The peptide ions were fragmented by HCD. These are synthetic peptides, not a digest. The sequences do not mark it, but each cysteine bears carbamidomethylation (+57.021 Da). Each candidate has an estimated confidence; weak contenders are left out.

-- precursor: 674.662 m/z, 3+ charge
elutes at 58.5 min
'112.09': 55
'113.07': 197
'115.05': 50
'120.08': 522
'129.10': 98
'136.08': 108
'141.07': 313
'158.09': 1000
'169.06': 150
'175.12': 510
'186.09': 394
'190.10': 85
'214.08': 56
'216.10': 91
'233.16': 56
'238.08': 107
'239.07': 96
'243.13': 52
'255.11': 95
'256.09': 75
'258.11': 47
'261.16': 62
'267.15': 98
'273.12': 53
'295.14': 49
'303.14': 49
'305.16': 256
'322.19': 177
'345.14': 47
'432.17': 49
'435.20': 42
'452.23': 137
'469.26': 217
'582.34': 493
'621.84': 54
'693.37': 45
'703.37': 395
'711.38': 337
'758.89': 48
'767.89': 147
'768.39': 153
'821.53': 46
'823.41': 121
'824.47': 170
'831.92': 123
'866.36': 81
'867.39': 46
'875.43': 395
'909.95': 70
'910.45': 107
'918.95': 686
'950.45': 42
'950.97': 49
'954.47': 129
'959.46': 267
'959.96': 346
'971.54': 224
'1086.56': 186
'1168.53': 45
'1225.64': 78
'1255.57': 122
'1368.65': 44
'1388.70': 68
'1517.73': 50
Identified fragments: 112.09 is imm. R-NH3 | 120.08 is imm. F | 136.08 is imm. Y | 158.09 is a(2)+ | 169.06 is b(2)-NH3+ | 175.12 is y(1)+ | 186.09 is b(2)+ | 216.10 is internal-SQ | 233.16 is internal-FL-CO | 243.13 is internal-LE | 255.11 is b(3)-H2O+ | 256.09 is b(3)-NH3+ | 258.11 is internal-QE | 261.16 is internal-FL | 267.15 is internal-FF-CO | 273.12 is b(3)+ | 295.14 is internal-FF | 305.16 is y(2)-NH3+ | 322.19 is y(2)+ | 345.14 is internal-SQE | 432.17 is internal-SSQE | 435.20 is internal-YRD | 452.23 is y(3)-NH3+ | 469.26 is y(3)+ | 582.34 is y(4)+ | 621.84 is y(9)++ | 693.37 is y(5)-H2O+ | 703.37 is y(10)++ | 711.38 is y(5)+ | 758.89 is y(11)-H2O++ | 767.89 is y(11)++ | 768.39 is y(11)++ 13C | 823.41 is y(12)-NH3++ | 824.47 is y(6)+ | 831.92 is y(12)++ | 875.43 is y(13)++ | 909.95 is y(14)-H2O++ | 910.45 is y(14)-H2O++ 13C | 918.95 is y(14)++ | 954.47 is y(15)++ | 971.54 is y(7)+ | 1086.56 is y(8)+ | 1225.64 is y(9)-NH3+ | 1388.70 is y(10)-NH3+ | 1517.73 is y(11)-NH3+
Likeliest peptide: NASSQEYRDFLELFFR (prob. 99%)
Mods: none | Molecular formula: C92H132N24O28 | Cleavages seen: 15 of 15 | Measured neutral mass: 2020.964 Da | Residues the ladder does not order: none